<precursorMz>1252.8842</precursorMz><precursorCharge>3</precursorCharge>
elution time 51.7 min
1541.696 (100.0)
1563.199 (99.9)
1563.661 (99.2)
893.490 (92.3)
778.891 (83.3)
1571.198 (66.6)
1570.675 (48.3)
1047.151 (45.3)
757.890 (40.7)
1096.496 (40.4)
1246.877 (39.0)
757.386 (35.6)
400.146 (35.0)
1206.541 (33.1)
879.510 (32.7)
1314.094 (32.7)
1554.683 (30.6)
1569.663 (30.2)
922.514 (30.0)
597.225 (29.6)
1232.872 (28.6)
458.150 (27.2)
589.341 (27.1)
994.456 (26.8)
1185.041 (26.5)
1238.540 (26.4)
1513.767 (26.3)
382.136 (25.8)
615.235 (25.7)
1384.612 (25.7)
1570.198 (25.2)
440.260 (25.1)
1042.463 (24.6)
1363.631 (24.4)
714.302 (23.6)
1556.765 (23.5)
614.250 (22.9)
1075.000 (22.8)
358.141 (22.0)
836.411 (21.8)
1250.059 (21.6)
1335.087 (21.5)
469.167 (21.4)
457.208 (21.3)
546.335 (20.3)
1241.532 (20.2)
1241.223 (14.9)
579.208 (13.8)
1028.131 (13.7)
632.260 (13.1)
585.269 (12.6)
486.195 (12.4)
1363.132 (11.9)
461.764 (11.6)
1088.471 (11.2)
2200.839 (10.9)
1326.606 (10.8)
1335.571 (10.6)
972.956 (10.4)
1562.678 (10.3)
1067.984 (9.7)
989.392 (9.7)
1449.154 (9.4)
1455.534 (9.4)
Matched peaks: nothing assigned
Top candidate: unidentified
Neutral mass: 3755.631 Da

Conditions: The sample analysed here came from Homo sapiens. Recorded for this sample: strain: HEK293T; material: cells; genotype: FLAG-KAP1 overexpression. Digested with trypsin. For these measurements the instrument was Q Exactive and fragmentation was done by HCD.